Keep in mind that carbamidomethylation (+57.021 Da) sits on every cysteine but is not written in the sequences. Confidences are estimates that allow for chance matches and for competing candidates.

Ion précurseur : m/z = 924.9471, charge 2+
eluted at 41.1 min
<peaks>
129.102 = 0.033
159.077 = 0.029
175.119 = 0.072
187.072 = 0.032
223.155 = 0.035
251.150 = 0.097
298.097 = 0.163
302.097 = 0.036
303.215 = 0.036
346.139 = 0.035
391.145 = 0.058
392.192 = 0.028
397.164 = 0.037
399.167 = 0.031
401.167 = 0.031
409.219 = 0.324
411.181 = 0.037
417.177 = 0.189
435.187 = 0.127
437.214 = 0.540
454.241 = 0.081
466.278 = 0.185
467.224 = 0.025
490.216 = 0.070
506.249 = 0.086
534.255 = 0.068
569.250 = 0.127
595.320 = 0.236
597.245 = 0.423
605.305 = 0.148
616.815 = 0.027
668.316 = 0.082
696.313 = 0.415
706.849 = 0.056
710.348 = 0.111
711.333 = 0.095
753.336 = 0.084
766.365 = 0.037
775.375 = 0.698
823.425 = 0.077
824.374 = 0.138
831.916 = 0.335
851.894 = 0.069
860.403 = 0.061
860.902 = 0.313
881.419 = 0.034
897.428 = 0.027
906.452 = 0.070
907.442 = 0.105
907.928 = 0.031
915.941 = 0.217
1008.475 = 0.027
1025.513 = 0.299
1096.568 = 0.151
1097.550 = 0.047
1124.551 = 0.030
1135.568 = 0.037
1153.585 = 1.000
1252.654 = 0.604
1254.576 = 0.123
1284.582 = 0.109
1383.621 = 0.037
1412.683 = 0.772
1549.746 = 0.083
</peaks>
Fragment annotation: y1-H2O = 129.102, a2 = 159.077, b2 = 187.072, int(LH-CO) = 223.155, int(LH) = 251.150, int(HC) = 298.097, y2 = 303.215, int(HCV) = 397.164, a4 = 409.219, int(LHC) = 411.181, b4 = 437.214, y3 = 466.278, a5 = 569.250, y4 = 595.320, b5 = 597.245, a6 = 668.316, b6 = 696.313, y12^2 = 706.849, y5 = 710.348, b7 = 753.336, y13-H2O^2 = 766.365, y13^2 = 775.375, y6 = 823.425, b8 = 824.374, y14^2 = 831.916, b15^2 = 851.894, p-H2O^2 = 915.941, y9 = 1096.568, y10-H2O = 1135.568, y10 = 1153.585, y11 = 1252.654, b12 = 1254.576, b13 = 1383.621, y12 = 1412.683, y13 = 1549.746
Putative peptide: GELHCVGATTLN(deam)EYRK
Confidence: high
Alternative assignments: none in contention
PTMs: deamidation on N12; Formula: C78H125N23O27S; Matched intensity: 76%; Cleavages seen: 13 of 15; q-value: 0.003; Protein: Chaperone protein ClpB (clpB, A0ABX6ENM8); Measured neutral mass: 1847.880 Da; Order not fixed by the main ion series: G1-E2

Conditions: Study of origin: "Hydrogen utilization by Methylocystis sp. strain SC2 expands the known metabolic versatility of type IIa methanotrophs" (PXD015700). Species: Methylocystis hydrogenophila. Sample conditions: strain: SC2; material: cells. Digestion was done with trypsin. MS/MS acquired on Q Exactive.